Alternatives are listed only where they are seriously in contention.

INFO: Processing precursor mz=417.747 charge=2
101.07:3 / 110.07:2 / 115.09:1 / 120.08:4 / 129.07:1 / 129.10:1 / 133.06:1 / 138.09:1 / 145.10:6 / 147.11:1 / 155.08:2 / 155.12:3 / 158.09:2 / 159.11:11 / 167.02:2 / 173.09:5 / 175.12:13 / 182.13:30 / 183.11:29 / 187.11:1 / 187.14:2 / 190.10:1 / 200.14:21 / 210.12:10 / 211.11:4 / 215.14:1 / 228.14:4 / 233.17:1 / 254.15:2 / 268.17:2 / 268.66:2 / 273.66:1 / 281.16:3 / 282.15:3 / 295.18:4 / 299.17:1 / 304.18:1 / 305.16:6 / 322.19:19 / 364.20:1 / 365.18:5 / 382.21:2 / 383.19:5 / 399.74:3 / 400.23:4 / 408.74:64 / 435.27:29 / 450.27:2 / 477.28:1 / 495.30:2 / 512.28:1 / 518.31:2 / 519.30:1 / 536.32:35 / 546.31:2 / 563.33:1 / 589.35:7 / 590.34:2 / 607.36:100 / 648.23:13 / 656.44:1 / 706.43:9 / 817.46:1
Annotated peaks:
y1 +R	175.12
y2 +F	322.19
y3 +L	435.27
y4 +T	536.32
y4^2	268.66
y5 +A	607.36
y5^2	304.18
y6 +V	706.43
b2 +QV	228.14
b3 +A	299.17
y1-NH3	158.09
y2-NH3	305.16
y4-H2O	518.31
y4-NH3	519.30
y5-H2O	589.35
y5-NH3	590.34
y5-H2O^2	295.18
b2-H2O	210.12
b2-NH3	211.11
b3-H2O	281.16
b3-NH3	282.15
b4-H2O	382.21
b4-NH3	383.19
b5-H2O	495.30
a1	101.07
a2	200.14
parent-H2O^2	408.74
int. AT-CO	145.10
int. AT-H2O	155.08
int. AT	173.09
int. TL-CO	187.14
int. TL	215.14
immonium F	120.08
Interpretation: QVATLFR
How sure: very strong
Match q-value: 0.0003; Protein: Uncharacterized protein (DVU_0410, Q72F08); Organism: Nitratidesulfovibrio vulgaris; Observed mass: 833.479 Da; Order not fixed by the main ion series: none

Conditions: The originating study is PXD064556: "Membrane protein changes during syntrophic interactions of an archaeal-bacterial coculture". The study covers Nitratidesulfovibrio vulgaris str. Hildenborough and Methanococcus maripaludis S2. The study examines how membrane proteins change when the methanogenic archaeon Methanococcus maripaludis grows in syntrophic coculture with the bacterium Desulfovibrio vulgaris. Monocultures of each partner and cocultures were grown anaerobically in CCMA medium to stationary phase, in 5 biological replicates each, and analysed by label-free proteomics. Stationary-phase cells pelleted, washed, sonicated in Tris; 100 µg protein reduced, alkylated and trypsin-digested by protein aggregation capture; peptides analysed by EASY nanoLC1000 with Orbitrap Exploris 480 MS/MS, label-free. Sample details: material: whole cells; medium: CCMA medium, anaerobic, 37 °C; time: stationary phase. The proteins had been digested by trypsin. Which instrument and fragmentation? Orbitrap Exploris 480 and HCD.